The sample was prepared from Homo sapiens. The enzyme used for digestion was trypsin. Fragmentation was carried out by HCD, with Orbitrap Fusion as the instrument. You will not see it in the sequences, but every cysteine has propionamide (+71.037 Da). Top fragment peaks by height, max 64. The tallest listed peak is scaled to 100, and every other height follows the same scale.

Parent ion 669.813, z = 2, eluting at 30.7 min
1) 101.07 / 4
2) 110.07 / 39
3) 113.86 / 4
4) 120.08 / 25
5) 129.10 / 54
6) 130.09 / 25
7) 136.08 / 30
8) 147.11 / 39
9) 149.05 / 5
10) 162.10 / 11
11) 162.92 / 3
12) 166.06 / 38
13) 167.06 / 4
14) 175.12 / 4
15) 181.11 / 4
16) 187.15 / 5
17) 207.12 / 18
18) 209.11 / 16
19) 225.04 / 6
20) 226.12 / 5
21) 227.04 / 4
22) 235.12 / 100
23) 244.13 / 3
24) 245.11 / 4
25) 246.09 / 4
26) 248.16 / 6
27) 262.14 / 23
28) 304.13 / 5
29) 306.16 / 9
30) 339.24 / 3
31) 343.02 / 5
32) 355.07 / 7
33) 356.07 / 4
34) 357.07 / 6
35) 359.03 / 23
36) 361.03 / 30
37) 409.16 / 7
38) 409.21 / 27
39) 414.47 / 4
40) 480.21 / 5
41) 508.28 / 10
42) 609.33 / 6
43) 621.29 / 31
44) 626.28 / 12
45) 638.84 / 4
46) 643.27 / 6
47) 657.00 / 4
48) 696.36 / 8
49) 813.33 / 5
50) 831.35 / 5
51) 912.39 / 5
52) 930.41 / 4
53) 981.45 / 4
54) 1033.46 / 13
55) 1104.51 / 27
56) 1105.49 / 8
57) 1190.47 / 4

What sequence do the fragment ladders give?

For precursor m/z 669.813 and charge 2+: neutral mass 1337.611 Da.

In the y series, reading runs from the C-terminus and begins at water plus a proton (19.018):
y1 147.11: +128.09 = K
y2 262.14: +115.03 = D
y3 409.21: +147.07 = F
y4 508.28: +99.07 = V
y5 609.33: +101.05 = T
y6 696.36: +87.03 = S
y 1104.51: +408.15 = an unassigned stretch
From the last y ion to the whole peptide (MH+): 234.11 = maybe A + Y, or F + S, or H + P; order not shown

The b series is read from the N-terminus and starts from a proton (1.007):
b2 235.12: +234.11 = maybe A + Y, or F + S, or H + P; order not shown
b3 306.16: +71.04 = A
b4 480.21: +174.05 = C(+71.04)
b5 643.27: +163.06 = Y
b7 831.35: +188.08 = maybe G + M, or S + T; order not shown
b8 930.41: +99.06 = V
Remainder from the last b ion to MH+ minus water: 390.20 = an unassigned stretch

What the steps support is [234.11]ACYSTVFDK; they leave the rest open.

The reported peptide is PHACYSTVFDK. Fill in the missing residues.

234.11: PH, 234.112 by calculation
The peptide's calculated mass is 1337.607 Da.

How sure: confident, 99%
Fragment matches:
147.11 y1
262.14 y2
409.21 y3
508.28 y4
609.33 y5
696.36 y6
1104.51 y9
621.29 y10(2+)
235.12 b2
306.16 b3
480.21 b4
643.27 b5
831.35 b7
930.41 b8
129.10 y1-18
130.09 y1-17
244.13 y2-18
245.11 y2-17
207.12 a2
181.11 int HA-28
209.11 int HA
246.09 int AC
409.16 int ACY
110.07 immonium H
120.08 immonium F
136.08 immonium Y